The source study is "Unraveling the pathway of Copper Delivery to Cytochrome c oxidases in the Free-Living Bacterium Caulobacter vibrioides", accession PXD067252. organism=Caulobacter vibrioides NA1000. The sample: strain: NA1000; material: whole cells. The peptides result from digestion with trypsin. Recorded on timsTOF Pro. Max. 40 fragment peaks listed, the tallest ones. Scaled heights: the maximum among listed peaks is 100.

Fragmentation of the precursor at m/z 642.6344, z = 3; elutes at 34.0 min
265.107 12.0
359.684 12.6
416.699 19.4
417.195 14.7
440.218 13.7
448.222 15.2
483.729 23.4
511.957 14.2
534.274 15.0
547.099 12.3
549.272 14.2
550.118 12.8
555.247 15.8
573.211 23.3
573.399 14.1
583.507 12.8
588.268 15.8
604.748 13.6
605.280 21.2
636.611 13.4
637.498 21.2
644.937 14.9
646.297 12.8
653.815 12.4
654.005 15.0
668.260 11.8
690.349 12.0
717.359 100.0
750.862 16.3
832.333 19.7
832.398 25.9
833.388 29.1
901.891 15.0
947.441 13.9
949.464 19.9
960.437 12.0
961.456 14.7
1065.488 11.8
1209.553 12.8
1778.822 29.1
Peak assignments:
y3 +DWK: 448.222
y4 +T: 549.272
y6 +PA: 717.359
y7 +D: 832.398
y7 2+: 416.699
y9 +GA: 960.437
y14 2+: 750.862
y16 +DY: 1778.822
b8 2+: 483.729
b11 +GAD: 1209.553
b11 2+: 605.280
b12 2+ +P: 653.815
int PVDGA: 440.218
int PVDGAD: 555.247
Peptide matches:
#1 FDYTKPVDGADPATDWK	fairly confident, 90%
Formula: C88H124N20O29
Calculated mass: 1924.8843 Da
Precursor mass error: -1.5 ppm
Measured neutral mass: 1924.881 Da
Order not fixed by the main ion series: D2-Y3, T4-D8, G9-A10, D15-K17